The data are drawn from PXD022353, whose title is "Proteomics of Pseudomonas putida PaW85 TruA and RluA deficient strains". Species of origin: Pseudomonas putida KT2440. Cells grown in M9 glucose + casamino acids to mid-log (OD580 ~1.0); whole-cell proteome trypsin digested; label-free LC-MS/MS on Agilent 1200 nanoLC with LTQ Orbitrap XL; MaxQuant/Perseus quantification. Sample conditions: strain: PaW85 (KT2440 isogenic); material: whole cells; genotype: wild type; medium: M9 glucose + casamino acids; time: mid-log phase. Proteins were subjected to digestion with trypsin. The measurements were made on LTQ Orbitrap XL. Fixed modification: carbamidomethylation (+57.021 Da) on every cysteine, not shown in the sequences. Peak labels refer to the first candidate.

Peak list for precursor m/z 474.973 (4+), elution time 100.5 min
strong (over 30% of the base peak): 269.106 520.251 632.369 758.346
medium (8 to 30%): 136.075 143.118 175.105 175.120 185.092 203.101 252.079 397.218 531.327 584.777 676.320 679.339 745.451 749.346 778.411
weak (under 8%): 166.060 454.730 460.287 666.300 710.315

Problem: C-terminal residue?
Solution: The residue is arginine (R).

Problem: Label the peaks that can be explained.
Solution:
175.120 y1 +R
397.218 y6 2+
454.730 y7 2+ +D
520.251 y8 2+ +M
584.777 y9 2+ +E
666.300 y10 2+ +Y
758.346 y12 2+ +PS
749.346 y12-H2O 2+
185.092 int PS
269.106 int MH
136.075 imm Y

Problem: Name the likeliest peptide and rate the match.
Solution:
1) LMHPSYEMDREYAVR - high

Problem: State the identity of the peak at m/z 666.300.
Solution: m/z 666.300, ion y10 2+, the last 10 residues (YEMDREYAVR), charge 2+.

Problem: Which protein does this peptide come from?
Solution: Pseudouridine synthase (rluB, A0A140FWP7), residues 141 to 155.

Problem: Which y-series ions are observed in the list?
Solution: y1, y6, y7, y8, y9, y10 and y12.